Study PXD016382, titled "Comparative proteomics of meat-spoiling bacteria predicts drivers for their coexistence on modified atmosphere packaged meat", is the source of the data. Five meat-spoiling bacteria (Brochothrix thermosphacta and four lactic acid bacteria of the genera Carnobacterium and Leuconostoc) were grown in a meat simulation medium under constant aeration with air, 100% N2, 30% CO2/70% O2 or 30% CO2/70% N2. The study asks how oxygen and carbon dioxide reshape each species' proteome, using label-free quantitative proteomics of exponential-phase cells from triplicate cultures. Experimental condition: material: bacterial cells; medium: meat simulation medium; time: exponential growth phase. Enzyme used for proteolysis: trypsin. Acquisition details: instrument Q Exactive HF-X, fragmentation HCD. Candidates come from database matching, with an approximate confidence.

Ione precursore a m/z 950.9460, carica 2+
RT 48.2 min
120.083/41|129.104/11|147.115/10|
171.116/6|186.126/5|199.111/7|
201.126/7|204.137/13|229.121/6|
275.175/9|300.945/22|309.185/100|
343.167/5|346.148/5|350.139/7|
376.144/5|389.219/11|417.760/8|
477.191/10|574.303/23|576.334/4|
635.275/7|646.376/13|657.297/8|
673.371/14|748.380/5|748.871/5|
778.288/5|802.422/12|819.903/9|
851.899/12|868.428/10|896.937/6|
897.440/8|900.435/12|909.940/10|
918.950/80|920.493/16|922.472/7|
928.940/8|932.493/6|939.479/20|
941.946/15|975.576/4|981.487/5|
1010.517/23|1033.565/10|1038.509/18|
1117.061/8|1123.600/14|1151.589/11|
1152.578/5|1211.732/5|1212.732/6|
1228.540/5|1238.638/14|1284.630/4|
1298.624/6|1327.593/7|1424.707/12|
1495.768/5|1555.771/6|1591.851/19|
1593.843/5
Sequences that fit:
- TPM(ox)MWDIAHEVGQNAGK [95%]
Calculated monoisotopic mass: 1899.8608 Da
Error: +8.8 ppm
Explained intensity: 47%
Bond coverage: 15 of 16
Measured neutral mass: 1899.877 Da
Order not fixed by the main ion series: G12-Q13
Peak identities:
129.104: y1-H2O
147.115: y1
171.116: a2
186.126: y2-H2O
199.111: b2
204.137: y2
275.175: y3
346.148: b3
376.144: PM(ox)M internal
389.219: y4
477.191: b4
574.303: y6
673.371: y7
802.422: y8
819.903: y15-CH4SO++
851.899: y15++
868.428: y16-CH4SO++
900.435: y16++
918.950: prec-CH4SO++
939.479: y9
941.946: prec-H2O++
1010.517: y10
1123.600: y11
1228.540: b10
1238.638: y12
1327.593: b11
1424.707: y13